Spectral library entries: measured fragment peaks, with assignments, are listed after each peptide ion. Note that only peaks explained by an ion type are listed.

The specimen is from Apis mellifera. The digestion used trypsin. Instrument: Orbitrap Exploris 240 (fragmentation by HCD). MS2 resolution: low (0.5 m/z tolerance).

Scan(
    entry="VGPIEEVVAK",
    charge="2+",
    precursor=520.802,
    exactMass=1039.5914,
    ions={129.21: (380, "a2 or y1-H2O"), 147.17: (402, "y1"), 157.19: (507, "b2"), 201.20: (169, "y2-NH3"), 218.21: (392, "y2"), 226.15: (121, "a3"), 317.26: (255, "y3"), 339.25: (120, "a4"), 416.33: (222, "y4"), 442.98: (545, "y8^2"), 545.37: (231, "y5"), 674.44: (1000, "y6"), 675.39: (352, "y6 iso1"), 787.49: (605, "y7"), 788.54: (260, "y7 iso1"), 884.51: (125, "y8"), 941.65: (223, "y9"), 942.61: (147, "y9 iso1")}
)
Conf.: almost certain, 99%

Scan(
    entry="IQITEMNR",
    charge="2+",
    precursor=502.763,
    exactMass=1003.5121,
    ions={157.18: (243, "y1-H2O"), 175.18: (568, "y1"), 214.17: (254, "a2"), 225.19: (310, "b2-NH3"), 242.22: (739, "b2"), 272.18: (198, "y2-NH3"), 420.22: (200, "y3"), 549.32: (156, "y4"), 650.33: (604, "y5"), 651.42: (148, "y5 iso1"), 746.45: (122, "y6-NH3"), 763.47: (1000, "y6"), 764.43: (354, "y6 iso1"), 874.47: (216, "y7-NH3"), 891.48: (134, "y7")}
)
Conf.: almost certain, 99%